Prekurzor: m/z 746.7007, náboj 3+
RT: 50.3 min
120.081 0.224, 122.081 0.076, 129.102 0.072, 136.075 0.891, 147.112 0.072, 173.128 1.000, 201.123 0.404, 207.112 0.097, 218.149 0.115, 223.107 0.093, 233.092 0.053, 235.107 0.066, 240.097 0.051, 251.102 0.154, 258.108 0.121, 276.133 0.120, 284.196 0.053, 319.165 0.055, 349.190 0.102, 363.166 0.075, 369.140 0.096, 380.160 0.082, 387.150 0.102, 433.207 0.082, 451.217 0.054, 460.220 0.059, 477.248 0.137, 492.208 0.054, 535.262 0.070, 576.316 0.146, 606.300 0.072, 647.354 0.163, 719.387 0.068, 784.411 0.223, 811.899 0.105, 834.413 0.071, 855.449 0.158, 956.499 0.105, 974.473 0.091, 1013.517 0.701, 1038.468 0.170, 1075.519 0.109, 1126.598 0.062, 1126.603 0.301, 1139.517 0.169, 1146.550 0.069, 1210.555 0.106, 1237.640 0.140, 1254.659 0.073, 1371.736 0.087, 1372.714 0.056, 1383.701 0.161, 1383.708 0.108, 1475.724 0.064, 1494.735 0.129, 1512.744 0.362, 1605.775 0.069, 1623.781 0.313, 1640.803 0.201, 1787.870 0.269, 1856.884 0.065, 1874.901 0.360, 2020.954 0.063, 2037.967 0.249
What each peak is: 147.112 y1 +K | 218.149 y2 +A | 349.190 y3 +M | 477.248 y4 +Q | 576.316 y5 +V | 647.354 y6 +A | 784.411 y7 +H | 855.449 y8 +A | 956.499 y9 +T | 1013.517 y10 +G | 1126.603 y11 +L | 1254.659 y12 +Q | 1383.708 y13 +E | 1512.744 y14 +E | 1640.803 y15 +Q | 1787.870 y16 +F | 1874.901 y17 +S | 2037.967 y18 +Y | 201.123 b2 +SL | 451.217 b4 +YS | 2020.954 b18 | 129.102 y1-H2O | 460.220 y4-NH3 | 1237.640 y12-NH3 | 1494.735 y14-H2O | 1623.781 y15-NH3 | 811.899 y15-H2O++ | 1856.884 y17-H2O | 433.207 b4-H2O | 173.128 a2 | 207.112 int SF-CO | 223.107 int YS-CO | 233.092 int YS-H2O | 235.107 int SF | 240.097 int QE-H2O | 251.102 int YS | 258.108 int QE | 276.133 int FQ | 363.166 int SFQ | 369.140 int QEE-H2O | 387.150 int QEE | 492.208 int SFQE | 120.081 F immonium | 136.075 Y immonium
Best match: SLYSFQEEQLGTAHAVQMAK (confidence 0.99)
Theoretical neutral mass: 2237.0787 Da
Error: +0.7 ppm
Share of listed intensity explained: 83%
Backbone bonds with an ion: 18 of 19
Measured neutral mass: 2237.080 Da
Order taken from the database: S1-L2

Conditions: Organism(s): Staphylococcus aureus. Recorded for this sample: extract: insoluble protein fraction, trypsin digest. enzyme=trypsin. The data come from Q Exactive.